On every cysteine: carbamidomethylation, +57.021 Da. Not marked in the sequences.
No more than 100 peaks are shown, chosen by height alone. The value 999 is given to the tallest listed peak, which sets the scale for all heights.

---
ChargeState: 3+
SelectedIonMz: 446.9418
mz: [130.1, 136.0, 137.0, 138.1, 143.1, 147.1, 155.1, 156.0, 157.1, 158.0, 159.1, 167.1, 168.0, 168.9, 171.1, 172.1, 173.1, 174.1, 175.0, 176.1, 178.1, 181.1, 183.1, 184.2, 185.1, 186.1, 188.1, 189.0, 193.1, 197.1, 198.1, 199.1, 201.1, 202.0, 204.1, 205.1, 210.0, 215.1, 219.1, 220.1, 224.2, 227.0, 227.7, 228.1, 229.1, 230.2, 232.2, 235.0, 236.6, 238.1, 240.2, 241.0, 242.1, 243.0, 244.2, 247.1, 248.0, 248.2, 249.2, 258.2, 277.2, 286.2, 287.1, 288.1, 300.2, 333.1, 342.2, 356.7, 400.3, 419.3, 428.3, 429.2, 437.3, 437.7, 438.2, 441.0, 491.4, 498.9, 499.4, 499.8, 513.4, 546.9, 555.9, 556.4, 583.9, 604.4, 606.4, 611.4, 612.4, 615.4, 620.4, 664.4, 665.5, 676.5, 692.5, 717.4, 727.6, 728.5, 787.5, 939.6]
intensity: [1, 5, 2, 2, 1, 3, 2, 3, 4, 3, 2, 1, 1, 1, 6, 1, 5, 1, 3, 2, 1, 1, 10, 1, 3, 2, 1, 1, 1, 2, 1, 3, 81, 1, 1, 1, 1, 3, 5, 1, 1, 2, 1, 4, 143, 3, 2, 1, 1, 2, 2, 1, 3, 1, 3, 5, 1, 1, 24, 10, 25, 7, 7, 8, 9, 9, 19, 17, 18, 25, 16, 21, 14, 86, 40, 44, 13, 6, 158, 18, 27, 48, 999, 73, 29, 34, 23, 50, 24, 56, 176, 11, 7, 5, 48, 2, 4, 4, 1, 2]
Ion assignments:
mz,ion
513.4,y4
499.4,y9(2+)
555.9,y10(2+)
620.4,y11(2+)
229.1,b2
546.9,y10-H2O(2+)
611.4,y11-H2O(2+)
201.1,a2
441.0,precursor-H2O(3+)
Suggested sequence: VELTGNLVLPRK, probability 99%
Molecular formula: C60H107N17O17; Precursor mass error: +0.4 ppm; Share of listed intensity explained: 68%; Backbone bonds with an ion: 4 of 11; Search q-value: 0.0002; Protein: Outer membrane protein assembly factor BamA (bamA, A0A1E7YJW5); Residues: 282-293; Observed mass: 1337.804 Da

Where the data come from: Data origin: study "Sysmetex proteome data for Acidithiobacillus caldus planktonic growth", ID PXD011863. organism=Acidithiobacillus caldus. Sample conditions: material: planktonic cells. Digestion: trypsin. The peptides were measured on LTQ Orbitrap Elite. Fragment masses are of low resolution, good to about 0.5 m/z.